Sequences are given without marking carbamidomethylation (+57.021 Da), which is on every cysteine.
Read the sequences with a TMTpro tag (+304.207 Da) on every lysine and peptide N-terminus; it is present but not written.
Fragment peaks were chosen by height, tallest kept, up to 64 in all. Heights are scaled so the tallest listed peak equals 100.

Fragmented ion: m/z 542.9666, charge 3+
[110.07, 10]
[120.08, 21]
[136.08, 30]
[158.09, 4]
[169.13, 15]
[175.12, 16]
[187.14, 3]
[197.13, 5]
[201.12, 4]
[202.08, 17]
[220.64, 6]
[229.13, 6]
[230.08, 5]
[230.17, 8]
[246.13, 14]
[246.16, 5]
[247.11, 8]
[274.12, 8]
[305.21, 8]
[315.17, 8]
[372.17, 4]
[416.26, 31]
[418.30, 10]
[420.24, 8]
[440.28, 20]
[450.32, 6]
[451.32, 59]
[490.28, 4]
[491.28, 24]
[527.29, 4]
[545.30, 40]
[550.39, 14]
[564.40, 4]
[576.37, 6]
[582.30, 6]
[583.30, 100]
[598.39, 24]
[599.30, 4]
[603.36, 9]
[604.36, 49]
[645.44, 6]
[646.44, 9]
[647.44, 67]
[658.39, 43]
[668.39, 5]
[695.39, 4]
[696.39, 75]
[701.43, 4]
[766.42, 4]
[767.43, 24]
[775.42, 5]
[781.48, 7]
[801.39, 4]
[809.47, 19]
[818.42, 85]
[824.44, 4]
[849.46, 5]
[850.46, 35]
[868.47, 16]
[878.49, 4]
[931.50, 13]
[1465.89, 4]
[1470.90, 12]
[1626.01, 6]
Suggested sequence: YDLLCLEGLAR (confidence 99%)
Elemental formula: C66[13C]7H120N16[15N]2O21S | Mass error: +0.5 ppm | Explained intensity: 49% | Bonds covered: 8 of 10 | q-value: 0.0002 | Observed mass: 1625.878 Da | Order not fixed by the main ion series: Y1-D2, G8-L9
Peak identities: b2 583.30 | y7 818.42 | b3 696.39 | y6 658.39 | y5 545.30 | y4 416.26 | Imm-Y 136.08 | a1 440.28 | b4 809.47 | y1 175.12 | int LC-CO 246.13 | y8 931.50 | int LC 274.12 | whole tag 305.21 | a4 781.48 | y2-NH3 229.13 | y2 246.16 | a3 668.39 | y7-NH3 801.39 | y5-H2O 527.29 | y1-NH3 158.09

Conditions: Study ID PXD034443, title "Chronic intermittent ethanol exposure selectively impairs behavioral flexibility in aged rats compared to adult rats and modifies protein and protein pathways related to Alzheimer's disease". Taxon: Rattus norvegicus. Sample conditions: material: hippocampus; time: young adult (8 weeks old at start); tmt mix: ethanol gavage and water gavage rats; fraction: 8. The peptides result from digestion with trypsin. Data acquired on Q Exactive HF.